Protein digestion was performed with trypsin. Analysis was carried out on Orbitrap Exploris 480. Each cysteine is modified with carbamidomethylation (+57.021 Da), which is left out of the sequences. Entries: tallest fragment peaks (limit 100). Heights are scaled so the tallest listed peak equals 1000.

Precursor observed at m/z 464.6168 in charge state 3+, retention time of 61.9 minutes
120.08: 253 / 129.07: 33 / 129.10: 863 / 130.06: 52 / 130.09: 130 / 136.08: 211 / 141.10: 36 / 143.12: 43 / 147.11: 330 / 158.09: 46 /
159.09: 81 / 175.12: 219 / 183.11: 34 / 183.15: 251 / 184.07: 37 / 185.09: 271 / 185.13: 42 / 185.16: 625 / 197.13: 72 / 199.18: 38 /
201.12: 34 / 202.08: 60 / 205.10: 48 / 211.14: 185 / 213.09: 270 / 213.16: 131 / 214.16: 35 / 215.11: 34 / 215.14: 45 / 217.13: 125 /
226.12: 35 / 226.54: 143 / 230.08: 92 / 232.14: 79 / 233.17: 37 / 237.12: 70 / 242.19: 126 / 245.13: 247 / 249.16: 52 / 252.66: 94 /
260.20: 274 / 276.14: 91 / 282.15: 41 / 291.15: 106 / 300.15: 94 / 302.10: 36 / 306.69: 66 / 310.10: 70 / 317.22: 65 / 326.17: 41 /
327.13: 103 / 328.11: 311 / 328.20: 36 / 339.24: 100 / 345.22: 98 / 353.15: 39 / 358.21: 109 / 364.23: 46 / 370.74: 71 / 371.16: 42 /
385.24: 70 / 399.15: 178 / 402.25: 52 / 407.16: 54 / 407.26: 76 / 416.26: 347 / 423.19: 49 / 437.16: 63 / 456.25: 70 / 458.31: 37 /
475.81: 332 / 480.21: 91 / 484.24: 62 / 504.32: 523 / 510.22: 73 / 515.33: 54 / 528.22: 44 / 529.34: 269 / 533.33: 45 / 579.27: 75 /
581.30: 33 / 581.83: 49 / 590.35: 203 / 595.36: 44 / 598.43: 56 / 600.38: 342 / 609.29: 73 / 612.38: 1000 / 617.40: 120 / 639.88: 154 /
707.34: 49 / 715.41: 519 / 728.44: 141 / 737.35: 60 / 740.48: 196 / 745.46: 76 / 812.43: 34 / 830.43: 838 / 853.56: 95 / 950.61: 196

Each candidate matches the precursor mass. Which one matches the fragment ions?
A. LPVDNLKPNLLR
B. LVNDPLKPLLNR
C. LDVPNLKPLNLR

B; LVNDPLKPLLNR. b and y ions matched in the spectrum: 9 for A, 14 for B and 9 for C.

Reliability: 99%
Peaks accounted for: 158.09 y1-NH3, 175.12 y1, 185.16 a2, 213.16 b2, 306.69 y5 2+, 326.17 internal DPL, 327.13 internal NDP, 339.24 internal PLK, 370.74 y6 2+, 402.25 y3, 475.81 y8 2+, 515.33 y4, 533.33 y9 2+, 581.83 y10-NH3 2+, 590.35 y10 2+, 595.36 y5-NH3, 612.38 y5, 639.88 y11 2+, 740.48 y6, 853.56 y7, 950.61 y8